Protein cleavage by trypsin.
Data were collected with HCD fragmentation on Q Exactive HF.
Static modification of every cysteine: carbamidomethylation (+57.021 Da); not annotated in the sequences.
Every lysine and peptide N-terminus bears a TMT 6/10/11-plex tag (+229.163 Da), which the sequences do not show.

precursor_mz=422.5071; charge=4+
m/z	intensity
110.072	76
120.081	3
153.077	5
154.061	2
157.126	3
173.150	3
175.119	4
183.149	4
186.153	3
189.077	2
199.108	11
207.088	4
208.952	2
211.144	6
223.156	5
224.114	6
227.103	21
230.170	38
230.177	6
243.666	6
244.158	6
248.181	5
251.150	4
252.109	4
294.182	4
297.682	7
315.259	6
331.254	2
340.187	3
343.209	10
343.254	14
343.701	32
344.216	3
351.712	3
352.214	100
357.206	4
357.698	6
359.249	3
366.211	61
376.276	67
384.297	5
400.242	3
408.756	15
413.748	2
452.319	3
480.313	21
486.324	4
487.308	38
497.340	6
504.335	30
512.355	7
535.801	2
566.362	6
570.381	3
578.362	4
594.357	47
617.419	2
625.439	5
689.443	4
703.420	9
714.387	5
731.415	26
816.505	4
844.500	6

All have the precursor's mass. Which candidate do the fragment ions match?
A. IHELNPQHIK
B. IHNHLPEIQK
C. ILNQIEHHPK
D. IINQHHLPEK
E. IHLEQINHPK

B, IHNHLPEIQK.

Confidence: 0.99
Peaks accounted for: imm(H) 110.072, int LP-CO 183.149, int PE-CO 199.108, int LP 211.144, int HL-CO 223.156, int HN-CO 224.114, int PE 227.103, whole tag 230.170, y2-NH3^2 244.158, int HL 251.150, int HN 252.109, b3^2 297.682, a1 315.259, int LPE 340.187, b1 343.254, b4-H2O^2 357.206, b4-NH3^2 357.698, y1-NH3 359.249, b4^2 366.211, y1 376.276, b5-H2O^2 413.748, a2 452.319, b2 480.313, y2-H2O 486.324, y2-NH3 487.308, y2 504.335, b7^2 535.801, a3 566.362, b3 594.357, y3 617.419, a4 703.420, b4-NH3 714.387, b4 731.415, a5 816.505, b5 844.500